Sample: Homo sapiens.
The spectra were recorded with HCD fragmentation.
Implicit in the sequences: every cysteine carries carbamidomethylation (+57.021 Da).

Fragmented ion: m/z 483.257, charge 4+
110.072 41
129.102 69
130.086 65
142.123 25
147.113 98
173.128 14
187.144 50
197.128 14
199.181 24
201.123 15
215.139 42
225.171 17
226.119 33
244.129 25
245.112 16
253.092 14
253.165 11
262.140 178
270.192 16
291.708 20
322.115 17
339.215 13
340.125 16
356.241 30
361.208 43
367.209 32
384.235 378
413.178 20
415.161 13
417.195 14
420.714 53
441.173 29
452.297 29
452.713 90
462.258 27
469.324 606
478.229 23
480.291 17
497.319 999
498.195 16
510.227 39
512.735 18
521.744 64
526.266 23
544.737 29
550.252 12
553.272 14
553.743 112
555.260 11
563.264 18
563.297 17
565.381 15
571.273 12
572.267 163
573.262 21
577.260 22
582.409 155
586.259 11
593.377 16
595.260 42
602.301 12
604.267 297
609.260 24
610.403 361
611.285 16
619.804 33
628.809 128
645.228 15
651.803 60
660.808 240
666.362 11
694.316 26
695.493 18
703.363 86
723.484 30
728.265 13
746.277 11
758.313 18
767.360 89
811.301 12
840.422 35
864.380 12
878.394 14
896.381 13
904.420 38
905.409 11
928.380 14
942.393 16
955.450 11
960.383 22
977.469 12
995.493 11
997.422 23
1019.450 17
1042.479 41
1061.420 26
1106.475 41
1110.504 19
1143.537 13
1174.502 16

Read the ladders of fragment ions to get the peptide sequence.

The precursor, m/z 483.257 with charge state 4+, has neutral mass 1928.999 Da.

Series: y; read from: C-terminus; start: water plus a proton (19.018):
y1 147.113: +128.095 = K
y2 262.140: +115.027 = D
y3 361.208: +99.068 = V
y4 462.258: +101.050 = T
y5 563.297: +101.039 = T
y7 767.360: +204.063 = a gap that could be G + M(+15.99)
y8 904.420: +137.060 = H
y9 1019.450: +115.030 = D
y10 1106.475: +87.025 = S
Gap from the last y ion to MH+: 823.53 = an unread stretch

b ions, from the N-terminus, starting at a proton (1.007):
b2 270.192: +269.185 = a gap that could be L/I + R
b3 384.235: +114.043 = N
b4 497.319: +113.084 = L/I
b5 610.403: +113.084 = L/I
b6 723.484: +113.081 = L/I

From b 723.484, y 1106.475 and the neutral mass: 101.05 = T

Putting the steps together: [gap 269.185]NLLLTSDH[gap 204.063]TTVDK. This is not a full sequence. L is written for L/I.

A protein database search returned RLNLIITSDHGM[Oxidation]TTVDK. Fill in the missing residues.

RL weighs 269.185, for the gap of 269.185.
GM[Oxidation] weighs 204.057, for the gap of 204.063.
The peptide's calculated mass is 1928.999 Da.

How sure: almost certain
Peak identities: 147.113 is y1; 262.140 is y2; 361.208 is y3; 462.258 is y4; 563.297 is y5; 767.360 is y7; 904.420 is y8; 452.713 is y8^2; 1019.450 is y9; 510.227 is y9^2; 1106.475 is y10; 553.743 is y10^2; 604.267 is y11^2; 660.808 is y12^2; 270.192 is b2; 384.235 is b3; 497.319 is b4; 610.403 is b5; 723.484 is b6; 129.102 is y1-H2O; 130.086 is y1-NH3; 244.129 is y2-H2O; 245.112 is y2-NH3; 703.363 is y7-CH4SO; 840.422 is y8-CH4SO; 420.714 is y8-CH4SO^2; 955.450 is y9-CH4SO; 478.229 is y9-CH4SO^2; 1042.479 is y10-CH4SO; 521.744 is y10-CH4SO^2; 544.737 is y10-H2O^2; 572.267 is y11-CH4SO^2; 595.260 is y11-H2O^2; 628.809 is y12-CH4SO^2; 651.803 is y12-H2O^2; 253.165 is b2-NH3; 367.209 is b3-NH3; 480.291 is b4-NH3; 593.377 is b5-NH3; 356.241 is a3; 469.324 is a4; 582.409 is a5; 695.493 is a6; 173.128 is TV-CO internal; 187.144 is IT-CO internal; 197.128 is IT-H2O internal; 201.123 is TV internal; 215.139 is IT internal; 253.092 is DH internal; 322.115 is SDH-H2O internal; 340.125 is SDH internal; 417.195 is ITSD internal; 441.173 is TSDH internal; 110.072 is immonium H